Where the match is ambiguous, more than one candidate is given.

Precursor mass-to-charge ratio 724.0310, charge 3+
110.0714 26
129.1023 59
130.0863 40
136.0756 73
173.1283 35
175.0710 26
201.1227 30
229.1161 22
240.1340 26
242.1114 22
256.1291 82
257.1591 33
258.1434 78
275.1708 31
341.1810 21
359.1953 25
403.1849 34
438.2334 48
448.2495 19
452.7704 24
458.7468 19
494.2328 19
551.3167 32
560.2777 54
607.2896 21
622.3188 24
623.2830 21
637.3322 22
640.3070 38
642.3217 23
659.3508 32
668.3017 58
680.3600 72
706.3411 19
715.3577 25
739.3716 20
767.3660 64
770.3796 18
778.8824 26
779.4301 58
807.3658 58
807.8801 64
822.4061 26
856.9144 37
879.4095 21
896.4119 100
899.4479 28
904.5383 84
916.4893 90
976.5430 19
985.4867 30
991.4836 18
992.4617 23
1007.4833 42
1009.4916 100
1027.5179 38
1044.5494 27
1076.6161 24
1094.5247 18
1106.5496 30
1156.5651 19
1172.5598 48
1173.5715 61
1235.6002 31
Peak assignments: 448.2495 y4+, 622.3188 y6+ +SS, 879.4095 y8+ +EQ, 1007.4833 y9+ +Q, 1106.5496 y10+ +V, 1235.6002 y11+ +E, 778.8824 y14++ +PSH, 807.3658 y15++ +G, 856.9144 y16++ +V, 985.4867 y19++ +SAV, 201.1227 b2+ +VT, 359.1953 b4+ +SA, 129.1023 y1-H2O+, 130.0863 y1-NH3+, 341.1810 b4-H2O+, 637.3322 b13-H2O++, 173.1283 a2+, 240.1340 int. SAV-H2O, 242.1114 int. GPS, 258.1434 int. SAV, 494.2328 int. HEVQ, 110.0714 immonium H
Best match: VTSAVVGPSHEVQEQSSGPFK - near certain
Mods: none; Molecular formula: C94H148N26O33; Calculated mass: 2169.0702 Da; Precursor neutral mass: 2169.071 Da; Stretches of unproven order: V1-T2, S3-A4, P8-H10, E14-Q15, G18-K21
Another precursor seems to contribute: SSVEQHVELYQK (2+, m/z 723.86): 175.0710 b2+, 275.1708 y2+, 403.1849 b4+, 438.2334 y3+, 551.3167 y4+, 668.3017 b6+, 680.3600 y5+, 767.3660 b7+, 779.4301 y6+, 896.4119 b8+, 916.4893 y7+, 1009.4916 b9+, 1044.5494 y8+, 1172.5598 b10+

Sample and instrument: enzyme=trypsin. Instrument used: Orbitrap Fusion Lumos. Fragmentation used: HCD.